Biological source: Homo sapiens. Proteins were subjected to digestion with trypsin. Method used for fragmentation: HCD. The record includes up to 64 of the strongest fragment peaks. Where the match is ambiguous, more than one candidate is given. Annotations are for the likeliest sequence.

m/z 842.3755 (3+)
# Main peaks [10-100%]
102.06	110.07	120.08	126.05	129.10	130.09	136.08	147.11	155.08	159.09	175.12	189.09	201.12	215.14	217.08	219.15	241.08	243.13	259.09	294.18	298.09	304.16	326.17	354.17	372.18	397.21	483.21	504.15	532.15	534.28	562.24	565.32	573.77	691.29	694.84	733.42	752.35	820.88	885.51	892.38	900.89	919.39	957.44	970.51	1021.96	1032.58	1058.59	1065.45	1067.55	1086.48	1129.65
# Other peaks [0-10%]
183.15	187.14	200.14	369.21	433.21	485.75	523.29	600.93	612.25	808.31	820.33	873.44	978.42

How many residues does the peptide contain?
Number of residues: 20.

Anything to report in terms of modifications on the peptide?
Yes, the peptide bears cyclisation to pyroglutamate on the N-terminus and carbamidomethylation on C7.

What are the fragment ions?
102.06 [imm. E], 110.07 [imm. H], 175.12 [y(1)], 215.14 [internal EL-CO], 241.08 [b(2)], 243.13 [internal EL], 259.09 [internal EE], 298.09 [internal C(+57.02)H], 304.16 [y(2)], 326.17 [a(3)], 354.17 [b(3)], 372.18 [internal ELE], 433.21 [y(3)], 483.21 [b(4)], 562.24 [y(4)], 573.77 [y(9)²⁺], 612.25 [b(5)], 691.29 [y(5)], 694.84 [y(11)²⁺], 752.35 [y(12)²⁺], 820.33 [y(6)], 820.88 [y(13)²⁺], 892.38 [y(14)-NH3²⁺], 900.89 [y(14)²⁺], 919.39 [y(7)], 957.44 [y(15)²⁺], 1021.96 [y(16)²⁺], 1086.48 [y(17)²⁺]

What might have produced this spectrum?
  (-17.03)-QELEEIC(+57.02)HDLEARVEEEEER	0.99

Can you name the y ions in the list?
y1, y2, y3, y4, y5, y6, y7, y9, y11, y12, y13, y14, y15, y16 and y17.